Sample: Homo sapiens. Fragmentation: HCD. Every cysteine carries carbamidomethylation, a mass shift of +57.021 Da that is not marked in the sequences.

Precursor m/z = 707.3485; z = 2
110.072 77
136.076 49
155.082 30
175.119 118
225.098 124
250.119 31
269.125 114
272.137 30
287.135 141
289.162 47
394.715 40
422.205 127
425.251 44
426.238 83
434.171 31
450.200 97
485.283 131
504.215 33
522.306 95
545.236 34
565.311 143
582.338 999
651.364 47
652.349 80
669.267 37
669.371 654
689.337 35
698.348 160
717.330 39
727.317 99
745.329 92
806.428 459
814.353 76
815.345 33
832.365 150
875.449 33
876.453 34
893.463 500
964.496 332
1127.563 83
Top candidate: ATNYASHSPPVNR [very strong]
Chemical formula: C60H92N20O20
Organism: Homo sapiens
Measured neutral mass: 1412.682 Da
Residues the ladder does not order: A1-N3, P10-V11
Peak identities: 175.119 y1 +R, 289.162 y2 +N, 485.283 y4 +PV, 582.338 y5 +P, 669.371 y6 +S, 806.428 y7 +H, 893.463 y8 +S, 964.496 y9 +A, 1127.563 y10 +Y, 287.135 b3 +ATN, 450.200 b4 +Y, 745.329 b7 +ASH, 832.365 b8 +S, 272.137 y2-NH3, 565.311 y5-NH3, 651.364 y6-H2O, 652.349 y6-NH3, 394.715 y7-H2O++, 875.449 y8-H2O, 155.082 b2-H2O, 269.125 b3-H2O, 504.215 b5-NH3, 727.317 b7-H2O, 814.353 b8-H2O, 422.205 a4, 717.330 a7, 698.348 precursor-H2O++, 225.098 internal SH, 110.072 immonium H, 136.076 immonium Y, 876.453 y8-H2O iso1